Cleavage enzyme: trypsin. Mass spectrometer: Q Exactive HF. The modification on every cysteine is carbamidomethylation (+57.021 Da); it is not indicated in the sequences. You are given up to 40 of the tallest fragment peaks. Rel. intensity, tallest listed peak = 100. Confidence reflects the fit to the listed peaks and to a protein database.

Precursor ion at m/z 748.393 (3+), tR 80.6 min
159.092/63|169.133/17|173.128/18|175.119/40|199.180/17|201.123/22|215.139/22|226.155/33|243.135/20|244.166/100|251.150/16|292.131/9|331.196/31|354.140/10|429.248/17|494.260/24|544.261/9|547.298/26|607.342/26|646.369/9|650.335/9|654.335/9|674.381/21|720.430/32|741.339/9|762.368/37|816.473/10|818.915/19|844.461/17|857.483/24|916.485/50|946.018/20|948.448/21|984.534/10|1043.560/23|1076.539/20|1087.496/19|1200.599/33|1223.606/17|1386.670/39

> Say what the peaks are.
{"y2 +PK": 244.166, "y3 +S": 331.196, "y4 +Y": 494.260, "y5 +I": 607.342, "y6 +L": 720.430, "y7 +H": 857.483, "y7^2+": 429.248, "y8 +W": 1043.560, "y13^2+": 844.461, "b3 +TDH": 354.140, "b9": 1087.496, "b9^2+": 544.261, "b10 +I": 1200.599, "b11 +W": 1386.670, "b12^2+ +H": 762.368, "b13^2+ +L": 818.915, "y2-18": 226.155, "internal HL": 251.150, "imm. W": 159.092}

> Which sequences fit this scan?
TDHTTFRDLIWHLIYSPK (prob. 0.99)

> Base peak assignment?
m/z 244.166 is due to y2, that is, the last 2 residues (PK), charge 1+.